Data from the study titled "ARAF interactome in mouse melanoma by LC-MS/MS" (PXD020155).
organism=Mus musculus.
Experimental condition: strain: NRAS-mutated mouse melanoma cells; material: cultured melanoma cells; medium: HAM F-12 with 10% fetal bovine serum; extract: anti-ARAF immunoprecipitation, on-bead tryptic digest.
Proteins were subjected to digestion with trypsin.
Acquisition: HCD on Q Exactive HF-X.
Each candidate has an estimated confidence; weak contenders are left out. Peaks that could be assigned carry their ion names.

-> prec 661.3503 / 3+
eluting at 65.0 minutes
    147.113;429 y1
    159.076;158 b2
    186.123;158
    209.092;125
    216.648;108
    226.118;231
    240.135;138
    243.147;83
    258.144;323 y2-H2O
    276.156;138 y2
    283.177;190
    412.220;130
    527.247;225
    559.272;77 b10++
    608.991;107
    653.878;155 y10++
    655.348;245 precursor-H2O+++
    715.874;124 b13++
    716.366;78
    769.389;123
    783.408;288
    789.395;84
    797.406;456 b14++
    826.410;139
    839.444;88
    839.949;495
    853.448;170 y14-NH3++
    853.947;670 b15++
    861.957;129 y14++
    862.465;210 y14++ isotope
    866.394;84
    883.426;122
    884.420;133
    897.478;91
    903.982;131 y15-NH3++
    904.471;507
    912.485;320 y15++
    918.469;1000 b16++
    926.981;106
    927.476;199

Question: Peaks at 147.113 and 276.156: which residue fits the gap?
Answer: Taking the difference yields 129.043, in agreement with glutamate (E), residue mass 129.043.

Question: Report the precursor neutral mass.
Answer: Result 1981.029 Da; calc: (m/z − 1.00728) × 3.

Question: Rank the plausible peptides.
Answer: SATGPFDRERLLSYLEK (0.99)

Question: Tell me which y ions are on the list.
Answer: y1, y2, y10, y14 and y15.

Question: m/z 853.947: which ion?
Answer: At m/z 853.947 the ion is b15++, which denotes the first 15 residues (SATGPFDRERLLSYL), charge 2+.

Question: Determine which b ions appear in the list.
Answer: b2, b10, b13, b14, b15 and b16.